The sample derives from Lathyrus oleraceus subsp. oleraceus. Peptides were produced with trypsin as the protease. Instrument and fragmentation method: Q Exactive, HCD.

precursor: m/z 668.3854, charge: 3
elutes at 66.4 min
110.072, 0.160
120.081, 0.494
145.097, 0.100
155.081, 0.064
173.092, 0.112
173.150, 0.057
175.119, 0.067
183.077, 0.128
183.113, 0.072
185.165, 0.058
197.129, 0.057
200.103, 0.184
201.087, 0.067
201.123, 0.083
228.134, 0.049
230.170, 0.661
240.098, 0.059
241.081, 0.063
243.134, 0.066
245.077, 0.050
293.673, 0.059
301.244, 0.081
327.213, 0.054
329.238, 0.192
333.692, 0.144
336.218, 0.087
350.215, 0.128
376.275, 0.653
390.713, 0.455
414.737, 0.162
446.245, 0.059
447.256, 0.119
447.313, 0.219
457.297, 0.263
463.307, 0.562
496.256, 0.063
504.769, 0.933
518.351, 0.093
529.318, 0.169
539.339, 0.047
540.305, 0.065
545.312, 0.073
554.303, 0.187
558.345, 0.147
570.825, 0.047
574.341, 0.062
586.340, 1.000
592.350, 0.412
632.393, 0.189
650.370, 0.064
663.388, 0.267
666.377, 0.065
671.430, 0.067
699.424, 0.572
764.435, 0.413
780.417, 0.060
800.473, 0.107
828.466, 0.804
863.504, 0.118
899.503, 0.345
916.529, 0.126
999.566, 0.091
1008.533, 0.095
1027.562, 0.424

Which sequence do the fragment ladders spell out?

Taking the precursor at m/z 668.3854 with its charge of 3+, we get a neutral mass of 2002.134 Da.

y series, reading in from the C-terminus, initial value water plus a proton (19.018):
y1 376.275: +357.257 = K(+229.16)
y2 463.307: +87.032 = S
y3 592.350: +129.043 = E
y4 663.388: +71.038 = A
y5 764.435: +101.047 = T
y6 863.504: +99.069 = V
The gap from the last y ion to the whole peptide (MH+) is 1139.64, which corresponds to a gap (residues unknown)

The b series goes from the N-terminus, and its starting value is a proton (1.007):
b1 329.238: +328.231 = V with the terminal +229.16
b2 457.297: +128.059 = Q
b3 586.340: +129.043 = E
b4 699.424: +113.084 = L/I
b5 828.466: +129.042 = E
b6 899.503: +71.037 = A
b7 1027.562: +128.059 = Q

Joining the ladders at b 1027.562 and y 863.504: 113.08 = L/I

The match is [TMT6plex]-VQEIEAQLVTAESK[TMT6plex] (calculated mass 2002.135 Da). Caveat: nothing in these steps tells L from I.

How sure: very high, 99%
Peak identities:
ion	m/z
internal TA-CO	145.097
internal TA-H2O	155.081
internal TA	173.092
internal EA-H2O	183.077
internal VT-H2O	183.113
internal AQ	200.103
internal EA	201.087
internal VT	201.123
cleaved tag	230.170
internal EI	243.134
a1+	301.244
b1+	329.238
y1+	376.275
b2+	457.297
y2+	463.307
a3+	558.345
y3-H2O+	574.341
b3+	586.340
y3+	592.350
y4+	663.388
a4+	671.430
b4+	699.424
y5+	764.435
a5+	800.473
b5+	828.466
y6+	863.504
b6+	899.503
a7+	999.566
b7+	1027.562